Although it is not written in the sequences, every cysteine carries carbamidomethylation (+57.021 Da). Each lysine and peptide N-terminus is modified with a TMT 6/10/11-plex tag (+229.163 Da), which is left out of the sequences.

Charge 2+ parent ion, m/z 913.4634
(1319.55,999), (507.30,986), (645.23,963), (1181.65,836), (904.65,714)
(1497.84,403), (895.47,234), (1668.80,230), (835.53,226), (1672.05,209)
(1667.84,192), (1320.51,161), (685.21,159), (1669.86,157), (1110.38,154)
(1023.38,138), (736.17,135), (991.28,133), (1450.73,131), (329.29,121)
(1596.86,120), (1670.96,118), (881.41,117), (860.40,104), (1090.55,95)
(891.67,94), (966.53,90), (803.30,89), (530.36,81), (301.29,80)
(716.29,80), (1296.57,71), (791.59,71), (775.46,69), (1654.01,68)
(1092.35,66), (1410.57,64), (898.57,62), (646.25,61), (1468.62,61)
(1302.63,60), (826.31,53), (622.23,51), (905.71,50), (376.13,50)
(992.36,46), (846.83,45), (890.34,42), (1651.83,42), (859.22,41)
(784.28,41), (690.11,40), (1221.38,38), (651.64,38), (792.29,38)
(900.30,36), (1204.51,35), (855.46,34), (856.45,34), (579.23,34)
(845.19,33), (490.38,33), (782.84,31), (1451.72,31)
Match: VSNDASGMVNDMK, 99%
Mods: only the fixed ones
Formula: C69[13C]8H130N18[15N]2O26S2
Theoretical neutral mass: 1824.9116 Da
Bond coverage: 12 of 12
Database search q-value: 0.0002
Protein's organism: Mus musculus
Stretches of unproven order: none
Peak labels: 301.29 a1+ | 329.29 b1+ | 376.13 y1+ | 490.38 y2-NH3+ | 507.30 y2+ | 530.36 b3+ | 622.23 y3+ | 645.23 b4+ | 646.25 b4+ iso1 | 716.29 b5+ | 736.17 y4+ | 775.46 a6+ | 803.30 b6+ | 835.53 y5+ | 860.40 b7+ | 904.65 prec-H2O++ | 966.53 y6+ | 991.28 b8+ | 992.36 b8+ iso1 | 1023.38 y7+ | 1090.55 b9+ | 1110.38 y8+ | 1181.65 y9+ | 1204.51 b10+ | 1296.57 y10+ | 1302.63 b11-NH3+ | 1319.55 b11+ | 1320.51 b11+ iso1 | 1410.57 y11+ | 1450.73 b12+ | 1451.72 b12+ iso1 | 1497.84 y12+

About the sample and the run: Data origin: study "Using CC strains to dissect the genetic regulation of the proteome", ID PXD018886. Species: Mus musculus. Liver proteomes from male and female mice of 58 Collaborative Cross inbred strains were profiled to study genetic and sex regulation of protein abundance and map protein QTLs. Samples were multiplexed in twelve TMT11plex sets with a pooled reference channel, each fractionated before LC-MS/MS. The sample: material: liver; strain: Collaborative Cross inbred strains (mixed); mixed: 10 Collaborative Cross mice of both sexes plus pooled reference channel. The proteins were cleaved with trypsin. Peptides were fragmented with CID and the spectra were recorded on Orbitrap Fusion Lumos. Fragment m/z values are accurate only to about 0.5.